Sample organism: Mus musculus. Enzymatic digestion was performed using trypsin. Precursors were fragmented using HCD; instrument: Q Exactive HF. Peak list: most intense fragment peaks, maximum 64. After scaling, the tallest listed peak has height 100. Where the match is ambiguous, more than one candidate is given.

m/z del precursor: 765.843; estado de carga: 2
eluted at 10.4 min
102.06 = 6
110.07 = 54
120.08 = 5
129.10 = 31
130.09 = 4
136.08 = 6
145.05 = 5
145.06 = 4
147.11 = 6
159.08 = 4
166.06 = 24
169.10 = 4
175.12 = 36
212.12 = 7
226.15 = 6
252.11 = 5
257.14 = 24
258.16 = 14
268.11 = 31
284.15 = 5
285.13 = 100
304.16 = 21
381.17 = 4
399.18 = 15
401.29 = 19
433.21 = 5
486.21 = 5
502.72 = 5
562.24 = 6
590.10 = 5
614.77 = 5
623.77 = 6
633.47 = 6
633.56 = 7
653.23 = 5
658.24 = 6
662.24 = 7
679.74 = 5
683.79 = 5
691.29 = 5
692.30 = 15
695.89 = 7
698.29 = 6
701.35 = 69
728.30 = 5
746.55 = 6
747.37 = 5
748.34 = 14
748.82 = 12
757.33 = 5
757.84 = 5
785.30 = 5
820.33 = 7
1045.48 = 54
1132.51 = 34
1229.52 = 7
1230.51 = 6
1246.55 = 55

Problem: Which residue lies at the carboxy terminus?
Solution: Arginine, written R.

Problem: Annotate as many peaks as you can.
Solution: 175.12 [y1+], 304.16 [y2+], 433.21 [y3+], 562.24 [y4+], 691.29 [y5+], 820.33 [y6+], 1045.48 [y8+], 1132.51 [y9+], 1246.55 [y10+], 623.77 [y10++], 692.30 [y11++], 285.13 [b2+], 399.18 [b3+], 486.21 [b4+], 1229.52 [y10-NH3+], 614.77 [y10-H2O++], 683.79 [y11-NH3++], 381.17 [b3-H2O+], 257.14 [a2+], 757.33 [parent-NH3++], 226.15 [internal-PK], 252.11 [internal-HN], 102.06 [immonium E], 110.07 [immonium H], 120.08 [immonium F], 757.84 [parent-NH3++ isotope]

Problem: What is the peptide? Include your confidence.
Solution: FHNSPKEEEEER (99%)

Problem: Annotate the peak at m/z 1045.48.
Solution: The ion at m/z 1045.48 is y8+, corresponding to the last 8 residues (PKEEEEER), charge 1+.

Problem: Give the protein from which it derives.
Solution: NACHT, LRR and PYD domains-containing protein 3 (Nlrp3, Q8R4B8), residues 682 to 693.

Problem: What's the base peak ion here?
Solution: It is b2+ at m/z 285.13: the first 2 residues (FH), charge 1+.

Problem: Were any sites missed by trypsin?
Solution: Yes, 1; the enzyme did not cut after K6.